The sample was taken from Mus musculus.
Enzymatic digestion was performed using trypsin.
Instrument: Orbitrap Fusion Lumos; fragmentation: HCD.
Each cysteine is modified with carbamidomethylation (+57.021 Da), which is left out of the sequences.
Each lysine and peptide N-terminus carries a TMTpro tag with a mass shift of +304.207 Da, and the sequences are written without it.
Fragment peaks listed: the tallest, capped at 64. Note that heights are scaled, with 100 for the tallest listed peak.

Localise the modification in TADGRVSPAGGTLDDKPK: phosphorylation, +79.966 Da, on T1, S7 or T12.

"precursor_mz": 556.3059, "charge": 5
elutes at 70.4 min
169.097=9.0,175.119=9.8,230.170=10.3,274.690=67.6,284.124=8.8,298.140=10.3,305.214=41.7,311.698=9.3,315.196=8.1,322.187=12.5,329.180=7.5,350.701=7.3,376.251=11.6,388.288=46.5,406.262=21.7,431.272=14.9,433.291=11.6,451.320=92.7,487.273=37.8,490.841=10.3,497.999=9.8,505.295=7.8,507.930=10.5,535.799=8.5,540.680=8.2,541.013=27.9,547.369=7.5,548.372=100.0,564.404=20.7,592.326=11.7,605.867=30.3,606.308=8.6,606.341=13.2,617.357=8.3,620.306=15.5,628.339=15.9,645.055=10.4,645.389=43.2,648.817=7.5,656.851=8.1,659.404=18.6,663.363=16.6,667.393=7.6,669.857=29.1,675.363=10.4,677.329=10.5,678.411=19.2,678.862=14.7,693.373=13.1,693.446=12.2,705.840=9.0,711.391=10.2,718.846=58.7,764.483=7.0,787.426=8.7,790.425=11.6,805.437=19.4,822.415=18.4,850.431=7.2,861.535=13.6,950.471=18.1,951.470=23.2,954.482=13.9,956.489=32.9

S7 bears the modification, and the peptide is TADGRVS(+79.97)PAGGTLDDKPK. Ion evidence (b9^2 at 620.306, b10^2 at 648.817 and b11^2 at 677.329) fits S7, not T12. Judged by b1 at 406.262 and b3 at 592.326, the fit is to S7 and not to T1.

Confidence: high
Peak annotations:
m/z 451.320: y1
m/z 548.372: y2
m/z 274.690: y2^2
m/z 490.841: y3^2
m/z 605.867: y5^2
m/z 406.262: b1
m/z 592.326: b3
m/z 620.306: b9^2
m/z 648.817: b10^2
m/z 677.329: b11^2
m/z 487.273: b7-H3PO4^2
m/z 535.799: b8-H3PO4^2
m/z 628.339: b11-H3PO4^2
m/z 678.862: b12-H3PO4^2
m/z 718.846: b12-H2O^2
m/z 850.431: b15-H3PO4^2
m/z 169.097: internal PA
m/z 329.180: internal GGTL
m/z 645.389: internal DKP
m/z 663.363: internal DDK
m/z 305.214: intact tag